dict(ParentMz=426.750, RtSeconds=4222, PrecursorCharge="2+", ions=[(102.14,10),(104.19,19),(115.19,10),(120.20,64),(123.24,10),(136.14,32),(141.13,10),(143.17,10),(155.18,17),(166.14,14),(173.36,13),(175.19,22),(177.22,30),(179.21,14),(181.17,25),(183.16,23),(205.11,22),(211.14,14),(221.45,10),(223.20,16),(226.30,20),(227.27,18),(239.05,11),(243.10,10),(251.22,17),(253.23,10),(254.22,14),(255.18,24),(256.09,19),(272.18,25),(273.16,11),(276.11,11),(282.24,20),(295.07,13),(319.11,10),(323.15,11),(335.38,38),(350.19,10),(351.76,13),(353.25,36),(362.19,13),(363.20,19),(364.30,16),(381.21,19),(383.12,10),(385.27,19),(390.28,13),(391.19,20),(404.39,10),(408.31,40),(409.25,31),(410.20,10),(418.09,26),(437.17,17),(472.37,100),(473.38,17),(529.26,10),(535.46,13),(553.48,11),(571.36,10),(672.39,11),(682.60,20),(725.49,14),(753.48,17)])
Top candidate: VALPEPAR
Match confidence: 30%
Next best: AALPEPVR (20%); LPLQEPR (5%)
Different peptides fit this precursor.
Neutral mass: 851.485 Da
Peak identities under the best match: 143.17 a2; 175.19 y1; 381.21 b4; 418.09 parent-H2O^2; 472.37 y4; 473.38 y4 iso1; 682.60 y6; 753.48 y7

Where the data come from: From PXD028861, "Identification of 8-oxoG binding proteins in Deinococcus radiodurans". Biological source: Deinococcus radiodurans R1 = ATCC 13939 = DSM 20539. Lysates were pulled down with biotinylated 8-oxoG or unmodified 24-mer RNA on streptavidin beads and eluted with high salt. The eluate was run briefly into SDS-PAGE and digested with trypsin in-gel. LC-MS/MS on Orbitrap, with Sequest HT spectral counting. Sample conditions: strain: R1 (ATCC 13939); material: whole-cell lysate; genotype: wild type; treatment: 8-oxoG-modified RNA bait; medium: TGY; time: harvested at OD600 0.8; extract: RNA affinity pull-down eluate. The peptides come from proteins digested with trypsin. Acquired with HCD fragmentation. Fragment masses are of low resolution, good to about 0.5 m/z.